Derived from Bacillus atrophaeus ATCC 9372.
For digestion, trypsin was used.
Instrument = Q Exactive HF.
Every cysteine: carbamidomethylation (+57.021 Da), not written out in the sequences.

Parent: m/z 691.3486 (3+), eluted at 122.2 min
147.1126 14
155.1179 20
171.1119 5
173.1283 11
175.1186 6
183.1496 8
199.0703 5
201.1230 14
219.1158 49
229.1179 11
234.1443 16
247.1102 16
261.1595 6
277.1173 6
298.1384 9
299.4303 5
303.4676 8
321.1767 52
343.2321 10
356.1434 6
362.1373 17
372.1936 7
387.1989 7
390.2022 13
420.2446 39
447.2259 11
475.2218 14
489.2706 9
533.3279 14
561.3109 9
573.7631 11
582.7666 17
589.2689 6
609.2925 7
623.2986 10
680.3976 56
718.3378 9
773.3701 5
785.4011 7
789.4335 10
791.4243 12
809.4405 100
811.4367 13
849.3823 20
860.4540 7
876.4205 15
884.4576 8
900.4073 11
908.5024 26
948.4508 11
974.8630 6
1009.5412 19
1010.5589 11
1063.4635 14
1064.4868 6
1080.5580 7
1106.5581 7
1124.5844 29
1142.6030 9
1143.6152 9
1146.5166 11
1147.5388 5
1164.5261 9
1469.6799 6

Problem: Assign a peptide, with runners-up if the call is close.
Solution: M[Oxidation]VDIKDMVDTVEFLVSSK (99%)

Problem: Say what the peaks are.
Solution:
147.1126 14 y1
155.1179 20 n/a
171.1119 5 n/a
173.1283 11 int TV-CO
175.1186 6 n/a
183.1496 8 n/a
199.0703 5 n/a
201.1230 14 int TV
219.1158 49 a2
229.1179 11 int DI
234.1443 16 y2
247.1102 16 b2
261.1595 6 int FL
277.1173 6 int EF
298.1384 9 b3-CH4SO
299.4303 5 n/a
303.4676 8 n/a
321.1767 52 y3
343.2321 10 n/a
356.1434 6 n/a
362.1373 17 b3
372.1936 7 int EFL-H2O
387.1989 7 n/a
390.2022 13 int EFL
420.2446 39 y4
447.2259 11 a4
475.2218 14 b4
489.2706 9 int VEFL
533.3279 14 y5
561.3109 9 n/a
573.7631 11 b10-H2O 2+
582.7666 17 b10 2+
589.2689 6 n/a
609.2925 7 n/a
623.2986 10 b11-H2O 2+
680.3976 56 y6
718.3378 9 b6
773.3701 5 n/a
785.4011 7 n/a
789.4335 10 n/a
791.4243 12 y7-H2O
809.4405 100 y7
811.4367 13 n/a
849.3823 20 b7
860.4540 7 n/a
876.4205 15 n/a
884.4576 8 b8-CH4SO
900.4073 11 n/a
908.5024 26 y8
948.4508 11 b8
974.8630 6 n/a
1009.5412 19 n/a
1010.5589 11 n/a
1063.4635 14 n/a
1064.4868 6 n/a
1080.5580 7 n/a
1106.5581 7 n/a
1124.5844 29 y10
1142.6030 9 n/a
1143.6152 9 n/a
1146.5166 11 b10-H2O
1147.5388 5 n/a
1164.5261 9 b10
1469.6799 6 n/a

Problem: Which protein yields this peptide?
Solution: Enoyl-(Acyl carrier protein) reductase (BATR1942_01895, A0ABN3Z9M9), residues 214 to 231.